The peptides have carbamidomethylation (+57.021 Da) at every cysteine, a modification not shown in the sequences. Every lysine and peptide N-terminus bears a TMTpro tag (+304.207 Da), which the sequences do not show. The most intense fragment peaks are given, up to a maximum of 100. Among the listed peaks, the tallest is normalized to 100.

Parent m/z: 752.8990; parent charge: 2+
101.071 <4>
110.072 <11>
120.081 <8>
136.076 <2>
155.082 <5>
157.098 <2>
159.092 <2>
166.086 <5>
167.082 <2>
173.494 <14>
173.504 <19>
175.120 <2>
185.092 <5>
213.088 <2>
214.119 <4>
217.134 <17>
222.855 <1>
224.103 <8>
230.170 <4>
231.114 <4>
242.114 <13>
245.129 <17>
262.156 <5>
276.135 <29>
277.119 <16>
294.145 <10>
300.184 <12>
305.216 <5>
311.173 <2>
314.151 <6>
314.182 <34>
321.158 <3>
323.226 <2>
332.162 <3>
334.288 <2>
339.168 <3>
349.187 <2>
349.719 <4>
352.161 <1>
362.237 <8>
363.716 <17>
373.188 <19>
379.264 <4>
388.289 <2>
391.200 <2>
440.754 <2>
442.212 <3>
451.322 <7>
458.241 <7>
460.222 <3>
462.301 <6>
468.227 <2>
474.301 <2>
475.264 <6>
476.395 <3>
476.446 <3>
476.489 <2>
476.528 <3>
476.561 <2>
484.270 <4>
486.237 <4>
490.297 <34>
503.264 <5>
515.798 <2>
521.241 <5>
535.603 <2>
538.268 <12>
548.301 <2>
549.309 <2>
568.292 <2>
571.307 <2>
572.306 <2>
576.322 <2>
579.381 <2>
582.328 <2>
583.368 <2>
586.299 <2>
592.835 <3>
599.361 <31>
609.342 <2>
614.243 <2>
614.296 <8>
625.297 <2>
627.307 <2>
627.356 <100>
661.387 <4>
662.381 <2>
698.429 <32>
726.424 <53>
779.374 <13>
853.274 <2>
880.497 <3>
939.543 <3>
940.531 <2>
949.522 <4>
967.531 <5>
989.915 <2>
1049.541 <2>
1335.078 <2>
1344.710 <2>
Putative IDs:
- GQHVPGSPFQF	very high
Theoretical neutral mass: 1503.7795 Da; Precursor error: +2.6 ppm; Explained intensity: 70%; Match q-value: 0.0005
Peak identities:
y1	166.086
y2	294.145
y4	538.268
y5	625.297
y7	779.374
b1	362.237
b2	490.297
b3	627.356
b4	726.424
b6	880.497
b6^2	440.754
b7	967.531
b7^2	484.270
y2-18	276.135
y2-17	277.119
y4-17	521.241
b3-18	609.342
b7-18	949.522
b7-18^2	475.264
a2	462.301
a3	599.361
a4	698.429
a7	939.543
PG internal	155.082
SP-28 internal	157.098
SP-18 internal	167.082
SP internal	185.092
PF-28 internal	217.134
PGS-18 internal	224.103
PGS internal	242.114
PF internal	245.129
SPF-18 internal	314.151
SPF internal	332.162
PGSP internal	339.168
PFQ internal	373.188
SPFQ internal	460.222
PGSPF internal	486.237
PGSPFQ internal	614.296
imm Q	101.071
imm H	110.072
imm F	120.081
whole tag	305.216

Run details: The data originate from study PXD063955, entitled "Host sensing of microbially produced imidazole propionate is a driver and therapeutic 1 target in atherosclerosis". Origin (species): Mus musculus. Digestion: trypsin. The measurements used Orbitrap Fusion as the mass spectrometer and HCD for fragmentation.